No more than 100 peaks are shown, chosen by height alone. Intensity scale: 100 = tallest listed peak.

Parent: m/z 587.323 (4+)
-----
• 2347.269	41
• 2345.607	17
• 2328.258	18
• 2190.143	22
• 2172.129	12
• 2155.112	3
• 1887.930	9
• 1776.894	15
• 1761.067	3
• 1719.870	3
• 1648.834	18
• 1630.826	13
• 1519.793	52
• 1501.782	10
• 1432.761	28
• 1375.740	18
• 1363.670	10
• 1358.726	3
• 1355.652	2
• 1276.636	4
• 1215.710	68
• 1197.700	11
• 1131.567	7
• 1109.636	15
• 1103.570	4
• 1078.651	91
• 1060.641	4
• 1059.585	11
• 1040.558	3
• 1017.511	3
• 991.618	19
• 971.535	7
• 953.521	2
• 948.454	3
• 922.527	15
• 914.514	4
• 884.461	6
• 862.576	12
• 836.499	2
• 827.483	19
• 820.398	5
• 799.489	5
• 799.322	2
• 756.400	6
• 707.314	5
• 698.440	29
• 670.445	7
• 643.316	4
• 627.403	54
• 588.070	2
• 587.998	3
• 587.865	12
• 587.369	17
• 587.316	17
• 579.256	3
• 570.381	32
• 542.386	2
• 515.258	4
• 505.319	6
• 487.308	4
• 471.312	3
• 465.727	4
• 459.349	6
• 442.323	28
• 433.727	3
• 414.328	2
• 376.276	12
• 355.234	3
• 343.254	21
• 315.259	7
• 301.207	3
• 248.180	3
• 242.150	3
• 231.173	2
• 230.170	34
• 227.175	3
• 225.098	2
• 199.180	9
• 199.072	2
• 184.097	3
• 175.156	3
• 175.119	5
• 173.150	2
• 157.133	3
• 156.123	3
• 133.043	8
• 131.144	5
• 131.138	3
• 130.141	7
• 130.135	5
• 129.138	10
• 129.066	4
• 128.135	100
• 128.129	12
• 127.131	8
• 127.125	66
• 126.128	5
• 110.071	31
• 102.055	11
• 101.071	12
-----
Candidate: [TMT6plex]-LVQGAESGC[Carbamidomethyl]HSEK[TMT6plex]EK[TMT6plex]
Match probability: 99%
PTMs: a TMT 6/10/11-plex tag on the N-terminus, carbamidomethylation on C9, a TMT 6/10/11-plex tag on K13 and a TMT 6/10/11-plex tag on K15
Molecular formula: C91[13C]12H171N24[15N]3O32S
Monoisotopic mass: 2345.2618 Da
Bonds covered: 14 of 14
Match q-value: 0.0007
Taxon: Homo sapiens
Neutral mass: 2345.263 Da
Assignments:
ion	m/z
tag reporter	128.135
y5	1078.651
y6	1215.710
tag reporter	127.125
b4	627.403
y9	1519.793
whole tag	230.170
b3	570.381
immonium H	110.071
b5	698.440
b2	442.323
y8	1432.761
b1	343.254
y4	991.618
b6	827.483
y10	1648.834
y7	1375.740
y12	1776.894
y10-H2O	1630.826
y3	862.576
immonium Q	101.071
y1	376.276
tag reporter	128.129
immonium E	102.055
y6-H2O	1197.700
tag reporter	129.138
y9-H2O	1501.782
y13-NH3	1887.930
tag reporter	127.131
immonium C(cam)	133.043
a1	315.259
b8	971.535
tag reporter	130.141
a5	670.445
b9	1131.567
y2	505.319
tag reporter	126.128
a6	799.489
tag reporter	130.135
tag reporter	131.144
b7	914.514
a9	1103.570
y2-H2O	487.308
y5-H2O	1060.641
int(GA)	129.066
tag reporter	131.138
y11	1719.870
whole tag 13C	231.173
a2	414.328
a3	542.386
int(HS)	225.098
b11	1355.652
b8-H2O	953.521

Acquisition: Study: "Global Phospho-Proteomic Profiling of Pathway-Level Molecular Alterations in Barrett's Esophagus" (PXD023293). Organism(s): Homo sapiens. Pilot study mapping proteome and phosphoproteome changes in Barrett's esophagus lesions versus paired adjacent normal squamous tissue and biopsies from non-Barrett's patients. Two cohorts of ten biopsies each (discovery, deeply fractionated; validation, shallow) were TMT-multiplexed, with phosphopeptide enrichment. Sample conditions: material: esophageal biopsy; multiplexed: Barrett's esophagus, paired adjacent normal and non-Barrett's control biopsies. enzyme=trypsin. For these measurements the instrument was Q Exactive HF-X. The peak lists were processed by MaxQuant, which moves fragments of known charge to their 1+ m/z.